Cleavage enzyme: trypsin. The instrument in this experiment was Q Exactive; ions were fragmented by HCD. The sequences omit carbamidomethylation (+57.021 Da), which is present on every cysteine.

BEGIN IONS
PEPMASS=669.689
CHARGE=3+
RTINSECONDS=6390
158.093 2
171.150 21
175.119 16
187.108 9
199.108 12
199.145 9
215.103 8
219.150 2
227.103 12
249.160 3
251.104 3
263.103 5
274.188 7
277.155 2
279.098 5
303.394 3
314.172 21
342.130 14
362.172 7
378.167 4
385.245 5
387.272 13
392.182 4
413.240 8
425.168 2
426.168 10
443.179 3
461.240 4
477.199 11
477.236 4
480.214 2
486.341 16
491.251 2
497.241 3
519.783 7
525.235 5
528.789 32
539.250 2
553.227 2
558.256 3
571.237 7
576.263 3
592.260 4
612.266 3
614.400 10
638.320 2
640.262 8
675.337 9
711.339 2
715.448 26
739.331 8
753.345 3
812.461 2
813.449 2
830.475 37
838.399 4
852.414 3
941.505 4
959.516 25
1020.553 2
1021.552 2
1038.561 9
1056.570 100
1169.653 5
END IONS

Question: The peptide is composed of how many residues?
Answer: Peptide length = 17 residues.

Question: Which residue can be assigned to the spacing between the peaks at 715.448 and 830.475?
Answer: The difference is 115.027, which corresponds to aspartate (D), residue mass 115.027.

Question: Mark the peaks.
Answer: 158.093 [y1-NH3]; 171.150 [a2]; 175.119 [y1]; 187.108 [int VD-CO]; 199.108 [int PE-CO]; 199.145 [b2]; 215.103 [int VD]; 227.103 [int PE]; 249.160 [int YL-CO]; 251.104 [int DY-CO]; 263.103 [int FD]; 274.188 [y2]; 277.155 [int YL]; 279.098 [int DY]; 314.172 [b3]; 342.130 [int PED]; 362.172 [int DVF]; 385.245 [a4]; 387.272 [y3]; 392.182 [int DYL]; 413.240 [b4]; 426.168 [int FDY]; 443.179 [int PEDT]; 461.240 [int VDVF]; 477.199 [int DVFD]; 486.341 [y4]; 519.783 [y9-H2O++]; 525.235 [int VFDY]; 528.789 [y9++]; 539.250 [int FDYL]; 571.237 [int PEDTQ]; 614.400 [y5]; 675.337 [b6]; 715.448 [y6]; 812.461 [y7-H2O]; 813.449 [y7-NH3]; 830.475 [y7]; 838.399 [b7]; 941.505 [y8-H2O]; 959.516 [y8]; 1038.561 [y9-H2O]; 1056.570 [y9]; 1169.653 [y10]

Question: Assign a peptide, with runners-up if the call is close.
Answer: {"VVDVFDYLPEDTQVLVR": "confident, 99%"}

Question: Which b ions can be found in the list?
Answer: b2, b3, b4, b6 and b7.